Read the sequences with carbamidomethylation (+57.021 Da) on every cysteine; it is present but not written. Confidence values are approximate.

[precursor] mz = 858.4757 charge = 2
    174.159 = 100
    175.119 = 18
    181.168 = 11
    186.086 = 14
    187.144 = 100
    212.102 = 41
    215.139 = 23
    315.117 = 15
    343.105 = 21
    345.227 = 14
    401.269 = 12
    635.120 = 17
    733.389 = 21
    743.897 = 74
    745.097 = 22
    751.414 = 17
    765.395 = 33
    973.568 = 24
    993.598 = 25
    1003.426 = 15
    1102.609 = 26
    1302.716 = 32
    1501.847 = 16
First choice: TLAQSIELRPFNAQK
ID confidence: 90%
Mods: none; Elemental formula: C76H126N22O23; Monoisotopic mass: 1714.9366 Da; Mass error: +0.1 ppm; Species: Caenorhabditis elegans; Measured neutral mass: 1714.937 Da
Fragment assignments: 973.568 [y8+], 1102.609 [y9+], 1302.716 [y11+], 1501.847 [y13+], 751.414 [y13++], 215.139 [b2+], 187.144 [a2+]

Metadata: Source species: Caenorhabditis elegans. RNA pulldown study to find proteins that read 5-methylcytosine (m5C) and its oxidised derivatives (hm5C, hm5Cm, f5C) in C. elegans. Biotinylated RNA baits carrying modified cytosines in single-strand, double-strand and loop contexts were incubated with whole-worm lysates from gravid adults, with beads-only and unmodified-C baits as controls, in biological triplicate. Sample details: material: whole worm lysate, RNA bait pulldown; time: gravid adult; medium: NGM plates with E. coli HB101. The peptides result from digestion with trypsin. Recorded on Q Exactive. Peaks come from MaxQuant's processed lists, in which most multiply charged fragments are given as 1+.